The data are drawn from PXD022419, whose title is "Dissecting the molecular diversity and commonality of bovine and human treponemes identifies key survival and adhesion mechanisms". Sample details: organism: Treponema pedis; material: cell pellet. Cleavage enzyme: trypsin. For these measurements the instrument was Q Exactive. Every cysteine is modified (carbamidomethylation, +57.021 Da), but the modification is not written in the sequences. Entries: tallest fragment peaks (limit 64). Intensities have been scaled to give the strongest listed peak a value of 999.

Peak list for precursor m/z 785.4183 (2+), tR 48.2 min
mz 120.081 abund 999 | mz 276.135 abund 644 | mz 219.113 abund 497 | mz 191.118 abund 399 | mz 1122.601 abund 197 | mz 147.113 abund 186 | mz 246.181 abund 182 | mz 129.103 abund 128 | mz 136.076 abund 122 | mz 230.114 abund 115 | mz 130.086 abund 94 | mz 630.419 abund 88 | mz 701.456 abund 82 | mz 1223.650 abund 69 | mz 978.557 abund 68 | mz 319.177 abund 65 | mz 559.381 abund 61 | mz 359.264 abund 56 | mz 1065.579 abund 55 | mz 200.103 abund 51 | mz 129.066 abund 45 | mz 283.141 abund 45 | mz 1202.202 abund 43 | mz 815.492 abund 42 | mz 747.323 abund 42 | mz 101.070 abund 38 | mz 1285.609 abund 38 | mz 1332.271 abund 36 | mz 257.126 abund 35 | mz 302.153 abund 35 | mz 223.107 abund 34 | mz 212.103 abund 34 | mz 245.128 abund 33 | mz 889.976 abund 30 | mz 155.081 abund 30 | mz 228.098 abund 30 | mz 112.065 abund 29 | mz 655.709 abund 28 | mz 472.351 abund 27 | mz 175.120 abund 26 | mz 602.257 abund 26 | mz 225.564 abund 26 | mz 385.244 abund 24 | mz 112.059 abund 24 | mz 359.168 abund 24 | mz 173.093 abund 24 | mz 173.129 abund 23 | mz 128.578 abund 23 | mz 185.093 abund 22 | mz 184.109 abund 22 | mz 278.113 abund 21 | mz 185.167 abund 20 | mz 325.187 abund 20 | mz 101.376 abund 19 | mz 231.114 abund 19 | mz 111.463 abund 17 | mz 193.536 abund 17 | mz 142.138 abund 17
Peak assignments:
y1	147.11
y2	246.18
y3	359.26
y4	472.35
y5	559.38
y6	630.42
y7	701.46
y8	815.49
y9	978.56
y10	1065.58
y11	1122.60
y12	1223.65
b2	219.11
b3	276.14
y1-H2O	129.10
y1-NH3	130.09
a2	191.12
int. AG-CO	101.07
int. AG	129.07
int. AT-H2O	155.08
int. AT	173.09
int. AGA	200.10
int. GAT-H2O	212.10
int. GAT	230.11
int. NAA	257.13
int. YN	278.11
int. ASLI	385.24
immonium F	120.08
immonium Y	136.08
Candidate sequences:
#1 FAGATGSYNAASLIVK [0.99]
Theoretical neutral mass: 1568.8199 Da | Error: +1.4 ppm | Explained intensity: 84% | Bond coverage: 14 of 15 | Residues the ladder does not order: F1-A2